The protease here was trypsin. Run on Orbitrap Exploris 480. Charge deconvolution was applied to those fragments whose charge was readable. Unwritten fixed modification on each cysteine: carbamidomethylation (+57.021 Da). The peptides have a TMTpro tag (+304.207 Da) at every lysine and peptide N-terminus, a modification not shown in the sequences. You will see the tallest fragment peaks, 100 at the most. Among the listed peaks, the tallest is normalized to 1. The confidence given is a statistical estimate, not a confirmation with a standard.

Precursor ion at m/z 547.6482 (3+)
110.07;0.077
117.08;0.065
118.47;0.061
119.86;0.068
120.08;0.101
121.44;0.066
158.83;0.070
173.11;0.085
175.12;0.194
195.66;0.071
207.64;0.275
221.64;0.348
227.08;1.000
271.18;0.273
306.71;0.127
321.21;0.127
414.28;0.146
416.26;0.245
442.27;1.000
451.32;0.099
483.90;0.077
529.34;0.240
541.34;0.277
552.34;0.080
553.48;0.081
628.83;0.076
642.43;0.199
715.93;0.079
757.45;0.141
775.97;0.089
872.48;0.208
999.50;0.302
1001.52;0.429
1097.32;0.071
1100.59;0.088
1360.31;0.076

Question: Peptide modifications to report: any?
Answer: None to report.

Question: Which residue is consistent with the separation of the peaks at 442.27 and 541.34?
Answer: Delta = 99.07; match: valine (V) (residue mass 99.07).

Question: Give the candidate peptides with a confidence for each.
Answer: HVVEDDLLAAVR [99%]

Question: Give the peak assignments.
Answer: [(110.07, "immonium H"), (175.12, "y1"), (221.64, "b1^2"), (271.18, "b2^2"), (414.28, "a1"), (416.26, "y4"), (442.27, "b1"), (529.34, "y5"), (541.34, "b2"), (642.43, "y6"), (757.45, "y7"), (872.48, "y8"), (999.50, "b6"), (1001.52, "y9"), (1100.59, "y10")]

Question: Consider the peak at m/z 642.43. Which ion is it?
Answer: It is y6 at m/z 642.43: the last 6 residues (LLAAVR), charge 1+.